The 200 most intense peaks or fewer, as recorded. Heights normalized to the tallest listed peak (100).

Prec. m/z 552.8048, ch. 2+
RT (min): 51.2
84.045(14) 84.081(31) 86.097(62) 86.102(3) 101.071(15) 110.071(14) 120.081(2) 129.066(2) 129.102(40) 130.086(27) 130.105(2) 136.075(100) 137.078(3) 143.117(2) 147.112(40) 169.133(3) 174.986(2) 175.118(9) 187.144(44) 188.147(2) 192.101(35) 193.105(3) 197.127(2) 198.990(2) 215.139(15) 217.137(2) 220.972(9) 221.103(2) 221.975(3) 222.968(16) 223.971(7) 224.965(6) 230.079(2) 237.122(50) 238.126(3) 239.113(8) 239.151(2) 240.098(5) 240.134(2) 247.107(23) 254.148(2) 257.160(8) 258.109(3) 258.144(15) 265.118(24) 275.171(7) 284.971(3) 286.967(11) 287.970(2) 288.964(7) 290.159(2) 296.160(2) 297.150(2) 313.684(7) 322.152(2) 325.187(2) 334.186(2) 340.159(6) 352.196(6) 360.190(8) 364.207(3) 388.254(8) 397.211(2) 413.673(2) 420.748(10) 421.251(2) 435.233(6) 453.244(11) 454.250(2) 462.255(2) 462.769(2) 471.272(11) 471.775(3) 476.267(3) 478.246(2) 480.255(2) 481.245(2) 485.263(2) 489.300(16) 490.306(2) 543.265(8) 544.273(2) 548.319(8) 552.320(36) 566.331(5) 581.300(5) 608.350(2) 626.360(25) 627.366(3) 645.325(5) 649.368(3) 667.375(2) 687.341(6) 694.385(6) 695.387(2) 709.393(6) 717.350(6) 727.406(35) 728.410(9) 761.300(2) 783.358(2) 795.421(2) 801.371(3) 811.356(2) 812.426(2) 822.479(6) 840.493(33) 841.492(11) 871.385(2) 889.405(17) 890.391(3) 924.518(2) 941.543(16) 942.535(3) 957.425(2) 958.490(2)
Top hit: YTLTHTLQK
Confidence: 99%
Source protein: Uncharacterized protein YLR407W (YLR407W, Q06070)
Location: 15-23
Measured neutral mass: 1103.595 Da
Order taken from the database: none
Assignments: 136.075 = imm(Y), 86.097 = imm(L/I), 237.122 = a2, 187.144 = TL-CO internal, 129.102 = y1-H2O, 147.112 = y1, 727.406 = y6, 840.493 = y7, 84.081 = imm(K-NH3), 130.086 = y1-NH3, 626.360 = y5, 265.118 = b2, 247.107 = b2-H2O, 489.300 = y4, 941.543 = y8, 215.139 = TL internal, 258.144 = y2-NH3, 101.071 = imm(Q), 84.045 = imm(Q-NH3), 110.071 = imm(H), 841.492 = y7 M+1, 471.272 = y8(2+), 453.244 = TLTH internal, 420.748 = y7(2+), 728.410 = y6 M+1, 257.160 = y2-H2O, 360.190 = b3-H2O, 388.254 = y3, 239.113 = TH internal, 313.684 = y5(2+), 275.171 = y2, 340.159 = THT internal, 717.350 = b6, 352.196 = LTH internal, 709.393 = y6-H2O, 822.479 = y7-H2O, 238.126 = a2 M+1, 364.207 = y6(2+), 471.775 = y8(2+) M+1, 137.078 = imm(Y) M+1, 627.366 = y5 M+1, 812.426 = b7-H2O, 454.250 = TLTH internal M+1, 188.147 = TL-CO internal M+1, 480.255 = HTLQ internal, 221.103 = TH-H2O internal, 958.490 = b8, 490.306 = y4 M+1, 924.518 = y8-NH3, 322.152 = THT-H2O internal, 608.350 = y5-H2O, 421.251 = y7(2+) M+1, 334.186 = LTH-H2O internal, 197.127 = TL-H2O internal, 130.105 = y1-H2O M+1

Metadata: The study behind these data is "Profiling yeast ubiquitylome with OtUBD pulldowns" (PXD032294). Sample source (organism): Saccharomyces cerevisiae. Conditions of this sample: material: whole cell lysate, affinity pulldown eluate; medium: YPD; time: mid-exponential phase. Proteins were digested with trypsin. Data were collected on Q Exactive.